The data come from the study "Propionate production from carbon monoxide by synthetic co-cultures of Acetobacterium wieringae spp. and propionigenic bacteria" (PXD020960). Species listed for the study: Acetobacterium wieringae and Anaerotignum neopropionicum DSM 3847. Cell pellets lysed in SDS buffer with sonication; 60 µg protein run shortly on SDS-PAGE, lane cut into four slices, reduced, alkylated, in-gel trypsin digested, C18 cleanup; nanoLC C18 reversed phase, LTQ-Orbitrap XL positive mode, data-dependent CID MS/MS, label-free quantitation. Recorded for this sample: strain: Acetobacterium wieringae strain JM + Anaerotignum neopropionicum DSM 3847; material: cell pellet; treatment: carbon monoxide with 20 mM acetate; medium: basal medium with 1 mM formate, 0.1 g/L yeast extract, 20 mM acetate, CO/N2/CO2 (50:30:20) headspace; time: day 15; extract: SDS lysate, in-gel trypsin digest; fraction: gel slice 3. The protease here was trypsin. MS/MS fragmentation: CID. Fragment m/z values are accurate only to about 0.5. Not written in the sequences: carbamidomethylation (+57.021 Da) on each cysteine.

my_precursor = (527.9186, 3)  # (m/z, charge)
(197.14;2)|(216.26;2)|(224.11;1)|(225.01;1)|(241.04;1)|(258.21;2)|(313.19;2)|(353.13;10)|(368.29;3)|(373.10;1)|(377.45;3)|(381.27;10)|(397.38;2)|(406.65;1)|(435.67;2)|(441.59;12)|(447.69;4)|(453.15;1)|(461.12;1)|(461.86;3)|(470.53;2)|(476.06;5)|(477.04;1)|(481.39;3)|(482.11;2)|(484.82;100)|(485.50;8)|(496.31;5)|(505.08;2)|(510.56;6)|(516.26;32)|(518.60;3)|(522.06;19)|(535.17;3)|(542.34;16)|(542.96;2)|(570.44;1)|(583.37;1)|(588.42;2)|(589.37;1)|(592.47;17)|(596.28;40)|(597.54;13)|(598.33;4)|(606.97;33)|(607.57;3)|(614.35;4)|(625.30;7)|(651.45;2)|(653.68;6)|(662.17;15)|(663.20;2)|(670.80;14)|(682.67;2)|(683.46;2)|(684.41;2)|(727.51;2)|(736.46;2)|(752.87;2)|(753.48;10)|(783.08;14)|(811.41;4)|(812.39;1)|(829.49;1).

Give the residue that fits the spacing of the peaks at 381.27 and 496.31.
Measured gap 115.04 versus residue mass 115.03: a match to aspartate (D).

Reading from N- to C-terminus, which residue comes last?
Lysine, K.

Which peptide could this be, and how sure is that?
QLQEDSKQEDSFK
Conf.: 99%

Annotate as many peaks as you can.
377.45 [y6^2+], 381.27 [y3], 441.59 [y7^2+ or y11-H2O^3+], 481.39 [b4-H2O], 484.82 [y8^2+], 496.31 [y4], 522.06 [parent-H2O^3+], 542.34 [y9^2+], 592.47 [b10-H2O^2+], 596.28 [b5-H2O], 606.97 [y10^2+], 614.35 [b5], 625.30 [y5], 670.80 [y11^2+], 683.46 [b6-H2O], 753.48 [y6], 811.41 [b7-H2O], 812.39 [b7-H2O iso1], 829.49 [b7]

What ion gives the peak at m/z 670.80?
For m/z 670.80, the assignment is y11^2+: the last 11 residues (QEDSKQEDSFK), charge 2+.

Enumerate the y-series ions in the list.
y3, y4, y5, y6, y8, y9, y10 and y11.

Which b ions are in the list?
b5 and b7.

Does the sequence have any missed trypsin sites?
It contains 1, located after K7.